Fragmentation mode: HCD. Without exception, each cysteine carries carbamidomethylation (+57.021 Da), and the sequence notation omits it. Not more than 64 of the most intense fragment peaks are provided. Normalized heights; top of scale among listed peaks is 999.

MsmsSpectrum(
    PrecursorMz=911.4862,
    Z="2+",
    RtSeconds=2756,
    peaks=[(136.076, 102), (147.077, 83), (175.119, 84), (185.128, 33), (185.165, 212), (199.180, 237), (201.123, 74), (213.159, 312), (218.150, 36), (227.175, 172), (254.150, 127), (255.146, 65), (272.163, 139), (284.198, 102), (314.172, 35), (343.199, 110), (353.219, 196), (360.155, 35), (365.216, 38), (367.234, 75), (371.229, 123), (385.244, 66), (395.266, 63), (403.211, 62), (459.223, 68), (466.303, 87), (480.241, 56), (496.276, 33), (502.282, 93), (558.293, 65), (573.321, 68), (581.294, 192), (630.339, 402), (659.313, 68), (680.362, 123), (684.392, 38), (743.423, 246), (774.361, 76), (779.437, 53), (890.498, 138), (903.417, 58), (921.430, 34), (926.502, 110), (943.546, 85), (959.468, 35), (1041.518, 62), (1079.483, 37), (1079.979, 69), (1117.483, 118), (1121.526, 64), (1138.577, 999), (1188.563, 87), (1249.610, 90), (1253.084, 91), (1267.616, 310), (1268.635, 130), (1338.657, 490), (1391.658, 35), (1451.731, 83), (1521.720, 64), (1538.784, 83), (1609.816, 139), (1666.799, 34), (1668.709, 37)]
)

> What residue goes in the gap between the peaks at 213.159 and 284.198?
Taking the difference yields 71.039, in agreement with alanine (A), residue mass 71.037.

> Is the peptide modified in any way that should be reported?
Negative.

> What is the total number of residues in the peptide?
Number of residues: 17.

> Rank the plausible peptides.
#1 LVASLAEPDFVVTDFAK (prob. 99%)

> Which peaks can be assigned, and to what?
LA internal	185.128
a2	185.165
y2-NH3	201.123
b2	213.159
y2	218.150
b3	284.198
LAE internal	314.172
ASLA internal	343.199
b4-H2O	353.219
PDF internal	360.155
y3	365.216
b4	371.229
PDFV internal	459.223
b5-H2O	466.303
y4	480.241
PDFVV internal	558.293
y5	581.294
y6	680.362
b7	684.392
y7	779.437
y8	926.502
y9	1041.518
y10	1138.577
y11-H2O	1249.610
y11	1267.616
y12	1338.657
y13	1451.731
y14-NH3	1521.720
y14	1538.784
y15	1609.816